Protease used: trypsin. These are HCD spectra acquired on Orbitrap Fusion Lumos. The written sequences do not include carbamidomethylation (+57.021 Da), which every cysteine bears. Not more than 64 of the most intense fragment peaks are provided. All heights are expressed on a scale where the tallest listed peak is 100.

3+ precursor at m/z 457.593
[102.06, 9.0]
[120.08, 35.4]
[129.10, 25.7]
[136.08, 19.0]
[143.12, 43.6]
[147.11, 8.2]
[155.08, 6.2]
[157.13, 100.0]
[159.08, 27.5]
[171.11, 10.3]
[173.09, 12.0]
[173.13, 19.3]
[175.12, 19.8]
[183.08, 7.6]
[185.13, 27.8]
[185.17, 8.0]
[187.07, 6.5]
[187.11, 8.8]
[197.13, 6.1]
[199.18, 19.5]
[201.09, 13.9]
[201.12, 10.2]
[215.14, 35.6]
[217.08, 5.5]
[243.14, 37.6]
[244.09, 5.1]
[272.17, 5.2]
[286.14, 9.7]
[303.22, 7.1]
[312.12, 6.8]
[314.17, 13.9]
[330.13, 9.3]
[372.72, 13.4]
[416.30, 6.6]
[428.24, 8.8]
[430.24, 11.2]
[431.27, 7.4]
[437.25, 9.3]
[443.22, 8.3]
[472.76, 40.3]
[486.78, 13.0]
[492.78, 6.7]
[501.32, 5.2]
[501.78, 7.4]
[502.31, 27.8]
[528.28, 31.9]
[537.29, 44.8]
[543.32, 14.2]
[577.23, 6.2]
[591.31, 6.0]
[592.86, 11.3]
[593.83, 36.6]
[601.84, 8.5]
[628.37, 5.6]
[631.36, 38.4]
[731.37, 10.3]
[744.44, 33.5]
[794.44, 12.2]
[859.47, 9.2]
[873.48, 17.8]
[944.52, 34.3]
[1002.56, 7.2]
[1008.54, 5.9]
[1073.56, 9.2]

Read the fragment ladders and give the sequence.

Precursor record: m/z 457.593 | charge 3+ | neutral mass 1369.757 Da.

The y series is read from the C-terminus and starts from water plus a proton (19.018):
y1 175.12: +156.10 = R
y2 303.22: +128.10 = K
y3 431.27: +128.05 = Q
y4 502.31: +71.04 = A
y5 631.36: +129.05 = E
y6 744.44: +113.08 = L/I
y7 873.48: +129.04 = E
y8 944.52: +71.04 = A
y9 1073.56: +129.04 = E
From the final y ion to the whole peptide (MH+): 297.20 = residues left unassigned

What the steps support is (297.20 Da)EAELEAQKR; they leave the rest open. L is written for L/I.

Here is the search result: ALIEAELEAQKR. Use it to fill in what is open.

297.20 Da is ALI, whose residues add up to 297.205.
Whole peptide: calculated 1369.757 Da, measured 1369.757.

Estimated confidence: 99%
Fragment assignments: y1 (175.12), y2 (303.22), y3 (431.27), y4 (502.31), y5 (631.36), y6 (744.44), y6²⁺ (372.72), y7 (873.48), y7²⁺ (437.25), y8 (944.52), y8²⁺ (472.76), y9 (1073.56), y9²⁺ (537.29), y10²⁺ (593.83), b2 (185.13), y7-H2O²⁺ (428.24), y9-H2O²⁺ (528.28), a2 (157.13), int EA-CO (173.09), int EA-H2O (183.08), int EA (201.09), int IE-CO (215.14), int IE (243.14), int EAE-H2O (312.12), int IEA (314.17), int EAE (330.13), int IEAE (443.22), E immonium (102.06)